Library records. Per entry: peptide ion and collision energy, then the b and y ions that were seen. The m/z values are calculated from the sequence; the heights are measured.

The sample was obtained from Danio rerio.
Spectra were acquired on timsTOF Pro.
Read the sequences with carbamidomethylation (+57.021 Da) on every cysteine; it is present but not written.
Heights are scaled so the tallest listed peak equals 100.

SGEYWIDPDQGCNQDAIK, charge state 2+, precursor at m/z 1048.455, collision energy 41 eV
(260.197 100) [y2]; (437.167 90) [b4]; (688.362 90) [y6]; (446.261 72) [y4]; (736.330 70) [b6]
(274.103 42) [b3]; (905.415 36) [y8]; (1033.473 24) [y9]; (1063.437 22) [b9]; (1245.553 22) [y11]
(623.246 20) [b5]; (851.357 18) [b7]

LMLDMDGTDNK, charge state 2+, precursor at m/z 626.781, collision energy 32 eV
(649.279 100) [y6]; (261.156 70) [y2]; (1008.430 66) [y9]; (604.283 61) [b5]; (780.319 59) [y7]
(376.183 55) [y3]; (534.252 50) [y5]; (895.346 50) [y8]; (358.216 41) [b3]; (245.132 38) [b2]
(1139.471 35) [y10]; (473.243 29) [b4]; (992.406 20) [b9]; (477.230 16) [y4]

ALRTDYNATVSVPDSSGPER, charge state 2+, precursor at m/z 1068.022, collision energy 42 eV
(632.300 100) [y6]; (1105.564 98) [b10]; (557.304 93) [b5]; (545.268 48) [y5]; (401.214 45) [y3]
(834.410 29) [b7]; (720.367 26) [b6]; (1578.740 26) [y15]; (844.380 21) [y8]

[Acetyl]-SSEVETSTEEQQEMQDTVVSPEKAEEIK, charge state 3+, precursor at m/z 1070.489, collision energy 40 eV
(445.193 100) [b4]; (472.258 94) [y8++]; (515.774 86) [y9++]; (346.124 80) [b3]; (1383.137 47) [y24++]
(1224.576 47) [y21++]; (852.430 40) [y15++]; (574.235 40) [b5]; (786.909 36) [y14++]; (722.880 34) [y13++]
(1109.531 33) [y19++]; (589.319 32) [y5]; (916.951 31) [y16++]; (1174.052 28) [y20++]; (1249.507 26) [b11]
(1318.616 26) [y23++]; (389.239 25) [y3]; (614.843 24) [y11++]; (1268.092 22) [y22++]; (675.283 22) [b6]
(1030.542 20) [y9]; (1228.678 19) [y11]; (260.197 18) [y2]; (1432.671 17) [y25++]; (992.405 15) [b9]
(1045.010 10) [y18++]; (762.315 8) [b7]

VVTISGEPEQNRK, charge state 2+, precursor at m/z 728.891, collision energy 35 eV
(300.192 100) [b3]; (771.411 76) [y6]; (1044.507 63) [y9]; (545.315 48) [y4]; (417.257 40) [y3]
(500.308 38) [b5]; (900.453 38) [y7]; (1258.639 31) [y11]; (686.372 30) [b7]; (413.276 28) [b4]
(674.358 28) [y5]; (957.475 24) [y8]; (199.144 22) [b2]; (1157.591 18) [y10]

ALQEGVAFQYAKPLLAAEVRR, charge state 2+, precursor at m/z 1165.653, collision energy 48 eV
(630.368 100) [y5]; (701.405 69) [y6]; (1024.626 69) [y9]; (1178.584 56) [b11]; (313.187 51) [b3]
(816.425 46) [b8]; (598.320 44) [b6]; (1386.822 44) [y12]; (430.288 40) [y3]; (669.357 33) [b7]
(1152.721 33) [y10]; (499.251 30) [b5]; (1661.949 26) [y14]; (1223.758 25) [y11]; (944.484 22) [b9]
(331.220 15) [y2]; (1107.547 15) [b10]; (814.489 12) [y7]

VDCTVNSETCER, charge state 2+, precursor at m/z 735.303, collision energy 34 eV
(565.240 100) [y4]; (575.249 99) [b5]; (895.357 83) [y7]; (694.282 76) [y5]; (776.324 71) [b7]
(1370.531 71) [y11]; (375.133 66) [b3]; (464.192 64) [y3]; (476.181 56) [b4]; (689.292 53) [b6]
(781.315 50) [y6]; (1095.474 49) [y9]; (1255.504 31) [y10]; (905.367 27) [b8]; (994.426 13) [y8]

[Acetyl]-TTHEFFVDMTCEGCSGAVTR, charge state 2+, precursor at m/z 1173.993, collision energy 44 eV
(511.215 100) [b4]; (807.378 61) [y8]; (1019.447 52) [b8]; (382.172 46) [b3]; (590.326 42) [y6]
(750.356 41) [y7]; (805.352 38) [b6]; (658.283 30) [b5]; (904.420 30) [b7]; (503.294 29) [y5]
(1443.566 22) [y13]; (1150.487 20) [b9]; (446.272 13) [y4]; (936.420 10) [y9]

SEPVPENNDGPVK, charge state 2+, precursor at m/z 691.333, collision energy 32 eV
(969.464 100) [y9]; (314.135 35) [b3]; (400.255 22) [y4]; (413.203 15) [b4]; (743.368 15) [y7]
(217.082 11) [b2]; (1068.532 11) [y10]; (515.282 11) [y5]; (872.411 9) [y8]; (246.181 9) [y2]
(639.298 8) [b6]; (510.256 7) [b5]; (343.234 5) [y3]; (629.325 5) [y6]; (1039.433 4) [b10]
(867.384 2) [b8]; (1165.585 2) [y11]

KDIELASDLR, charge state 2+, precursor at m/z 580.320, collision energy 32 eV
(674.383 100) [y6]; (561.299 94) [y5]; (288.203 63) [y2]; (486.256 47) [b4]; (1031.537 47) [y9]
(803.426 44) [y7]; (916.510 35) [y8]; (490.262 31) [y4]; (599.340 31) [b5]; (357.213 29) [b3]
(670.377 23) [b6]; (872.436 19) [b8]; (403.230 15) [y3]; (244.129 7) [b2]

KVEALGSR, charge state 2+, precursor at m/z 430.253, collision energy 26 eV
(632.336 100) [y6]; (731.405 64) [y7]; (503.294 46) [y5]; (432.257 32) [y4]; (319.172 25) [y3]
(262.151 15) [y2]; (228.171 11) [b2]; (598.356 4) [b6]; (428.250 4) [b4]